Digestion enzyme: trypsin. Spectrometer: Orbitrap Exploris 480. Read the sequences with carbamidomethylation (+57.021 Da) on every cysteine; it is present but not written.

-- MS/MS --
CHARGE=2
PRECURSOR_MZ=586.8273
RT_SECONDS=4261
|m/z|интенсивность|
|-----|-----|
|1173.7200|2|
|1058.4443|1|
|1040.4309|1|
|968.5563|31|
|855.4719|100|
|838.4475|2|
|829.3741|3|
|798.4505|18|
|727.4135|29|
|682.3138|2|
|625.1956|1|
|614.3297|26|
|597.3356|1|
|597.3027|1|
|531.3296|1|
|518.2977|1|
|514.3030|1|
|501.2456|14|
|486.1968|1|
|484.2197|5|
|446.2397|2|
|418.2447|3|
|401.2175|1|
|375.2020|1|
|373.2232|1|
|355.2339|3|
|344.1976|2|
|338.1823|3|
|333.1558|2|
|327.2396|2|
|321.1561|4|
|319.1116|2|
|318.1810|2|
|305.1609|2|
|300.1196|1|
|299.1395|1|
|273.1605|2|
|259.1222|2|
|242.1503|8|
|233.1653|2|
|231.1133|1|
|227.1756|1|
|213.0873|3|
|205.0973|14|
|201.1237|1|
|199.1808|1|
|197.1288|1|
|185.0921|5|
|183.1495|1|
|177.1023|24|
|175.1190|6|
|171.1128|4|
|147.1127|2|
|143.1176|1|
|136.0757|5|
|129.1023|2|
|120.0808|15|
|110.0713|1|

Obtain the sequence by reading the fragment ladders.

The precursor is at m/z 586.8273, its charge is 2+, and its neutral mass is 1171.640 Da.

y series (read from the C-terminus; start 19.018, water plus a proton):
y1 175.1190: +156.1012 = R
y2 338.1823: +163.0633 = Y
y3 501.2456: +163.0633 = Y
y4 614.3297: +113.0841 = L/I
y5 727.4135: +113.0838 = L/I
y6 798.4505: +71.0370 = A
y7 855.4719: +57.0214 = G
y8 968.5563: +113.0844 = L/I
From the last y ion to the whole peptide (MH+): 204.09 = perhaps F + G (order unknown)

We read the b series from the N-terminus, starting from a proton (1.007):
b2 205.0973: +204.0900 = perhaps F + G (order unknown)
b3 318.1810: +113.0837 = L/I
b4 375.2020: +57.0210 = G
b5 446.2397: +71.0377 = A

Sequence with mass gaps: <gap 204.0900>LGALLYYR. L = Leu or Ile.

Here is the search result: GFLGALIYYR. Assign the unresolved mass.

- GF: calculated 204.090, observed 204.0900
The whole peptide comes to 1171.639 Da, against 1171.640 measured.

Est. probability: 99%
Marked peaks: 120.0808 imm F, 136.0757 imm Y, 143.1176 int LG-CO, 171.1128 int LG, 175.1190 y1, 177.1023 a2, 199.1808 int LI-CO, 205.0973 b2, 227.1756 int LI, 242.1503 int LGA, 318.1810 b3, 321.1561 y2-NH3, 338.1823 y2, 355.2339 int LGAL, 375.2020 b4, 418.2447 a5, 446.2397 b5, 484.2197 y3-NH3, 501.2456 y3, 597.3027 y4-NH3, 614.3297 y4, 727.4135 y5, 798.4505 y6, 838.4475 y7-NH3, 855.4719 y7, 968.5563 y8